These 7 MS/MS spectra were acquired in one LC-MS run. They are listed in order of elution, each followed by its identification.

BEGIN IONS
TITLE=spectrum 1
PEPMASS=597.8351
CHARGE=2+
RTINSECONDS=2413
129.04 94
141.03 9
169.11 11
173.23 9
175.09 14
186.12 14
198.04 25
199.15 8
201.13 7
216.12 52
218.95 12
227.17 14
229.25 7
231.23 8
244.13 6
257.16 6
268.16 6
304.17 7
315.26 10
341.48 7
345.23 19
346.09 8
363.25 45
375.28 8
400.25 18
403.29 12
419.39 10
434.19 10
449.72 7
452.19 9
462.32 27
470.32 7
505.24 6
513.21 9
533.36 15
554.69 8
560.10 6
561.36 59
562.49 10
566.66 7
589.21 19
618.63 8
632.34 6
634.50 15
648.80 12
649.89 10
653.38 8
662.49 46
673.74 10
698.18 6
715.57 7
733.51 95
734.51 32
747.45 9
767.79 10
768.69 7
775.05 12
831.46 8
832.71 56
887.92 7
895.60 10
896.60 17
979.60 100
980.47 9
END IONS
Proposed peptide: SKFVATPFAAR
Confidence: near certain
Mods: none | Share of listed intensity explained: 58% | Cleavages seen: 6 of 10 | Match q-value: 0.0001 | Protein match: Small ribosomal subunit protein uS4 (rpsD, A9W966) | Residues whose order the peaks leave open: S1-K2, P7-A10
Marked peaks: y9 979.60, y7 733.51, y5 561.36, y8 832.71, b2 216.12, y6 662.49, b3 363.25, y7 isotope 734.51, b4 462.32, b2-H2O 198.04, b3-H2O 345.23, precursor-H2O^2 589.21, b6 634.50, b5 533.36, y1 175.09, y5 isotope 562.49, a4 434.19, y9 isotope 980.47, y2-NH3 229.25, y7-H2O 715.57

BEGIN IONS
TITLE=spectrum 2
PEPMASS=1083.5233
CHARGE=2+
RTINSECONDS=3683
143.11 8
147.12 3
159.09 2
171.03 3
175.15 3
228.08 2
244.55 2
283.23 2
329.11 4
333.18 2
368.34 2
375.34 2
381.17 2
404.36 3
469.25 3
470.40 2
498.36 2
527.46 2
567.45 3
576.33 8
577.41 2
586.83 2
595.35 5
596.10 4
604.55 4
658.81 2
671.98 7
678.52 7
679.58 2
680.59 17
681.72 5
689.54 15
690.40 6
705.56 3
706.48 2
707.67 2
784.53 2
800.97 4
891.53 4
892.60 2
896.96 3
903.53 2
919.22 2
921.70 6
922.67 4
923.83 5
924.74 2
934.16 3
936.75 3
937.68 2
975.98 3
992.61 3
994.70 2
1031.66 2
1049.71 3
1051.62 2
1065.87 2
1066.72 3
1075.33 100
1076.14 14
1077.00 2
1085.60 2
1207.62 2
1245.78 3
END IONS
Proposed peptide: QVFIGC(+57.02)PASVADQDAFERR
Confidence: very likely
Mods: carbamidomethylation on C6 | Share of listed intensity explained: 12% | Cleavages seen: 5 of 18 | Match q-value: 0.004 | Residues whose order the peaks leave open: Q1-F3, I4-C6, P7-D12, Q13-D14, A15-R18
Marked peaks: y5 678.52, y7 921.70, y7 isotope 922.67, b12 1245.78, y1 175.15, b6 705.56, b7-H2O 784.53, b5-H2O 527.46, y7-H2O 903.53, b3 375.34, b6 isotope 706.48, y5 isotope 679.58

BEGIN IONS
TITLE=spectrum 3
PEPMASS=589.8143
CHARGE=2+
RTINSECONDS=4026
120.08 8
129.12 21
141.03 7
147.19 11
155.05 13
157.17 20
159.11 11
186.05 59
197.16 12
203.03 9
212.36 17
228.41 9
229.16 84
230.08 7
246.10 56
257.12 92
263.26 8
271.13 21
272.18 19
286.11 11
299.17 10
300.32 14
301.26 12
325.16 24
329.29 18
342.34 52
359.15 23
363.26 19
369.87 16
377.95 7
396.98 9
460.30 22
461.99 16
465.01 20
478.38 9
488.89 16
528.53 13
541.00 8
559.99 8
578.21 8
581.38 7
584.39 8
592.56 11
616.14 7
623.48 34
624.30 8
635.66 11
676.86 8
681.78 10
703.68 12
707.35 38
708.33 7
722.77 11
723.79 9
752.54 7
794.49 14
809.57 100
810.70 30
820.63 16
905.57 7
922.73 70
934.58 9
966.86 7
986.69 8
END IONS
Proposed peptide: AGGAIWYDVVK
Confidence: near certain
Mods: none | Share of listed intensity explained: 48% | Cleavages seen: 8 of 10 | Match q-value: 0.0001 | Residues whose order the peaks leave open: A1-G2, D8-V9
Marked peaks: y6 809.57, b4 257.12, a4 or y2-NH3 229.16, y7 922.73, b3 186.05, y2 246.10, y5 623.48, y6 isotope 810.70, y4 460.30, b2 129.12, y7^2 461.99, y1 147.19, immonium W 159.11, y5 isotope 624.30

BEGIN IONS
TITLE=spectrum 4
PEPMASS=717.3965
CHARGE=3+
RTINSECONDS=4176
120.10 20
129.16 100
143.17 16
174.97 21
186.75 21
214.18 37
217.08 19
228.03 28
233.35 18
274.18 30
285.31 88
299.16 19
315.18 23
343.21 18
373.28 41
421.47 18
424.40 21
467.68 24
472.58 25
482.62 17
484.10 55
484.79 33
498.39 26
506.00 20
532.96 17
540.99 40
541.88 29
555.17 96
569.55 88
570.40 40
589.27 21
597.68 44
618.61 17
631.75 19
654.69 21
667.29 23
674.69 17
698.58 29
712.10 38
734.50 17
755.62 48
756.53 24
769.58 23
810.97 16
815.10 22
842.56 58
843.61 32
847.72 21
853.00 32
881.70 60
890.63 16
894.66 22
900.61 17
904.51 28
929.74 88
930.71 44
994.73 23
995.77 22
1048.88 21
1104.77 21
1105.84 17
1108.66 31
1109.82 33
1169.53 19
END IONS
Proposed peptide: FLANHAGGILGGISSGEPVVVR
Confidence: near certain
Mods: none | Share of listed intensity explained: 44% | Cleavages seen: 12 of 21 | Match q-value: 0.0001 | Protein match: Chorismate synthase (aroC, A9W6U7) | Residues whose order the peaks leave open: F1-N4, H5-I9, V21-R22
Marked peaks: b12^2 555.17, y5^2 285.31, y5 569.55, y9 929.74, b9 881.70, y8 842.56, y7 755.62, y9 isotope 930.71, y3 373.28, y5 isotope 570.40, y18^2 853.00, y8 isotope 843.61, b12 1108.66, y2 274.18, y6 698.58, y4 472.58, y7 isotope 756.53, b10 994.73, a2 233.35

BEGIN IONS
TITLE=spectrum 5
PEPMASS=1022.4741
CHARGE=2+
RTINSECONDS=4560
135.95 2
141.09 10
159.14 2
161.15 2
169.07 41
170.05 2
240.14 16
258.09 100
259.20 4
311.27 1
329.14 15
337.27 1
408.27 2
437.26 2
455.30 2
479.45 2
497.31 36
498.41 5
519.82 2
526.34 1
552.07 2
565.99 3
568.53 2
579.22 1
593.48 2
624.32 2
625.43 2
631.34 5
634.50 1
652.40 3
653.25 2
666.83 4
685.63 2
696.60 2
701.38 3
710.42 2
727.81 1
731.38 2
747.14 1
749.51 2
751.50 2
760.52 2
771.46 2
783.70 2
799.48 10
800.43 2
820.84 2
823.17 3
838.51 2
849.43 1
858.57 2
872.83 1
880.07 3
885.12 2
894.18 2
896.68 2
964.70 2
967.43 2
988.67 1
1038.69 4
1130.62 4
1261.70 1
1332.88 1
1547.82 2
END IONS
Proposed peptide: AAHEGWFPAYMASQPAAPAA
Confidence: near certain
Mods: none | Share of listed intensity explained: 59% | Cleavages seen: 10 of 19 | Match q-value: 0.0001 | Protein match: Phosphoribosylformylglycinamidine synthase subunit PurL (purL, A0AAX3WEU2) | Residues whose order the peaks leave open: A1-W6, P8-A9, Y10-M11, S13-Q14
Marked peaks: y3 258.09, y6 497.31, y3-H2O 240.14, y4 329.14, b7 799.48, b11^2 631.34, y6 isotope 498.41, b12^2 666.83, b6 652.40, b15^2 823.17, immonium Y 135.95, b9 967.43, b7 isotope 800.43, y2 161.15

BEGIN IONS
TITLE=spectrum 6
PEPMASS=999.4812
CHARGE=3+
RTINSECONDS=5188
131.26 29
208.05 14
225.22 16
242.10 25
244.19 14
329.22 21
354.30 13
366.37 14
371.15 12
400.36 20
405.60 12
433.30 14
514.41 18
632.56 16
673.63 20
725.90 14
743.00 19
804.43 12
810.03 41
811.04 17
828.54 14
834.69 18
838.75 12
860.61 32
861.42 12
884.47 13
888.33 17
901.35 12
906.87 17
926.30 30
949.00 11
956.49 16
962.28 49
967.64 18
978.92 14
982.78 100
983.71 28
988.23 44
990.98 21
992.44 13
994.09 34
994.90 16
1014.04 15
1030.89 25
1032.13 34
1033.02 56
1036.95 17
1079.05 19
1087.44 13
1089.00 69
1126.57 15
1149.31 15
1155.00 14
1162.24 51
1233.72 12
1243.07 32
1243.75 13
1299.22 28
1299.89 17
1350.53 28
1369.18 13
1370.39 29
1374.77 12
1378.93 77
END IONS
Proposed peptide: LQGTNC(+57.02)FLVLMTGSEGAMAEERTEVPR
Confidence: very likely
Mods: carbamidomethylation on C6 | Share of listed intensity explained: 39% | Cleavages seen: 13 of 26 | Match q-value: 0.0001 | Residues whose order the peaks leave open: G3-T4, G13-E15, G16-E24, V25-R27
Marked peaks: y18^2 982.78, y20^2 1089.00, y21^2 1162.24, y26^3 962.28, y15^2 810.03, y19^2 1032.13, y16^2 860.61, y17^2 926.30, y23^2 1299.22, b2 242.10, y12^2 673.63, b4 400.36, b5 514.41, b2-NH3 225.22, y22^3 828.54, y3-NH3 354.30, y3 371.15, b7-NH3 804.43

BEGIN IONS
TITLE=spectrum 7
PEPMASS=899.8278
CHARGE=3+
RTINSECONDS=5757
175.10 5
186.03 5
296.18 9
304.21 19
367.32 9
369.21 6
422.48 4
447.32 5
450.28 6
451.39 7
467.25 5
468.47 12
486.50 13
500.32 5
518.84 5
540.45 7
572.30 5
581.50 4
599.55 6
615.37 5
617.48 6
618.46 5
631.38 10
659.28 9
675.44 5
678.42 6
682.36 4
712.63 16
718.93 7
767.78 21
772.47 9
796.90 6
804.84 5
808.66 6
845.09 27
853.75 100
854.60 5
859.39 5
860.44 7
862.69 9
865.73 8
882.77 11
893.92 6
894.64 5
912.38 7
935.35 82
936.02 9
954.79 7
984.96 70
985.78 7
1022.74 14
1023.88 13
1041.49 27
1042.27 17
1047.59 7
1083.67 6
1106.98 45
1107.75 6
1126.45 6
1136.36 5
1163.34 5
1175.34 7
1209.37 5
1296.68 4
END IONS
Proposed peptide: VATTLMLVYPPGIGTVLPGERLDER
Confidence: very likely
Mods: none | Share of listed intensity explained: 50% | Cleavages seen: 10 of 24 | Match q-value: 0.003 | Protein match: Amino acid decarboxylase (BK022_18620, A0A1S1P1F1) | Residues whose order the peaks leave open: V1-T4, P11-R21, L22-D23
Marked peaks: y16^2 853.75, y17^2 935.35, y18^2 984.96, y20^2 1106.98, y19^2 1041.49, y2 304.21, y8^2 or b5 486.50, b5-H2O 468.47, b21^2 1083.67, b6 617.48, y15^2 804.84, y1 175.10, y21^2 1163.34

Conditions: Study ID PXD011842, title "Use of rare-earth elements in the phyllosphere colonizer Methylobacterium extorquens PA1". The biological material was derived from Methylorubrum extorquens PA1. The protein sample was treated with trypsin for digestion. The spectra come from Orbitrap Fusion, and fragmentation was by HCD. Fragment m/z values are accurate only to about 0.5.